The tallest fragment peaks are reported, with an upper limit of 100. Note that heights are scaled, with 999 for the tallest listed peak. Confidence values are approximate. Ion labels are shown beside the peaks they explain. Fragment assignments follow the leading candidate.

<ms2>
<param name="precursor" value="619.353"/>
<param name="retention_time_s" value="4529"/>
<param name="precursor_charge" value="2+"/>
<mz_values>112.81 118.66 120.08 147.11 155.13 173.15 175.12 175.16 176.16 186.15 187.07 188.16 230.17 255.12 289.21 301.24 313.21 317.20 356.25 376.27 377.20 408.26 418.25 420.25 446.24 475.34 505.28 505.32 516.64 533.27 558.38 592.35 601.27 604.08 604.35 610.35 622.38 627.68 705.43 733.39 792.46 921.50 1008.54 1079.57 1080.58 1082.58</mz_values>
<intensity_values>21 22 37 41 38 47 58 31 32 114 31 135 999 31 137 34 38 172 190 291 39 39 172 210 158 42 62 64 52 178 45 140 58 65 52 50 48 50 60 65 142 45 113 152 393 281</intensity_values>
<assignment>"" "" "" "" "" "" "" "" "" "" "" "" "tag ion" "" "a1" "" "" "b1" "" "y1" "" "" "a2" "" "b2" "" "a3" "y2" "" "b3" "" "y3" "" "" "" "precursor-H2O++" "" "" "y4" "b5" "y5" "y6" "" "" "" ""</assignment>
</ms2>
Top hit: [TMT6plex]-SESLSEK[TMT6plex]
Confidence: secure
Elemental formula: C47[13C]8H94N10[15N]2O19 | Bond coverage: 6 of 6 | Precursor neutral mass: 1236.691 Da | Order not fixed by the main ion series: none

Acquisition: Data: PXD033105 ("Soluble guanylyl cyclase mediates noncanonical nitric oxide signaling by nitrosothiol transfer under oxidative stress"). Species listed for the study: Mus musculus and Rattus norvegicus. Cleaved with trypsin. Which instrument? Q Exactive HF.